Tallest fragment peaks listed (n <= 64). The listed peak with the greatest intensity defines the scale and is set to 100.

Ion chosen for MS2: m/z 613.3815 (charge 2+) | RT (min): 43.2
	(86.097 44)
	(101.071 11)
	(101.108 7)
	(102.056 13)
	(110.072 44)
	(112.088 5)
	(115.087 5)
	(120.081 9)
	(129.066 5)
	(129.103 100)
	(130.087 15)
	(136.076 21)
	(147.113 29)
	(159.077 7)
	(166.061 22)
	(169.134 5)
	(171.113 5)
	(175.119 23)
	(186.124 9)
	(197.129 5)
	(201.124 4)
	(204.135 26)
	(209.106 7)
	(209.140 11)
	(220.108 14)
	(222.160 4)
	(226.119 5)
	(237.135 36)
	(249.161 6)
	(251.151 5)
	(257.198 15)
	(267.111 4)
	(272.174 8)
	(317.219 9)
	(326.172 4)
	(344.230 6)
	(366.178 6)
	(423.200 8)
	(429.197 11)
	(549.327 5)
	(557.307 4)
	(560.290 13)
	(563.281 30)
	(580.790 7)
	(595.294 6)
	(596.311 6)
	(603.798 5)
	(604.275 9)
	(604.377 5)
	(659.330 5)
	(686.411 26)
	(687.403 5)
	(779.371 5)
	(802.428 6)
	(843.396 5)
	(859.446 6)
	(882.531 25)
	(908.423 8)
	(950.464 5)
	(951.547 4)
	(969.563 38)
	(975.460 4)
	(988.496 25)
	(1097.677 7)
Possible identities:
1) KKSPVPVETLK (prob. 0.99)
Modifications: none | Molecular formula: C56H100N14O16 | Error: +3.5 ppm | Share of listed intensity explained: 40% | Organism: Homo sapiens
Peak identities:
- y1, 147.113
- y6, 686.411
- y8, 882.531
- y9, 969.563
- y10 2+, 549.327
- b2, 257.198
- b3, 344.230
- y1-H2O, 129.103
- y1-NH3, 130.087
- y9-H2O, 951.547
- a1, 101.108
- prec-H2O 2+, 604.377
- internal-PVE, 326.172
- L/I immonium, 86.097
- E immonium, 102.056

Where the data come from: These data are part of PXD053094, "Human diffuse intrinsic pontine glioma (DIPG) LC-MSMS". Sample from Homo sapiens. Conditions of this sample: material: anti-Flag immunoprecipitate from whole-cell lysate; extract: Flag affinity pull-down, SDS-PAGE gel bands. Peptides were generated by digestion with trypsin. Spectra from Q Exactive HF, fragmentation method HCD.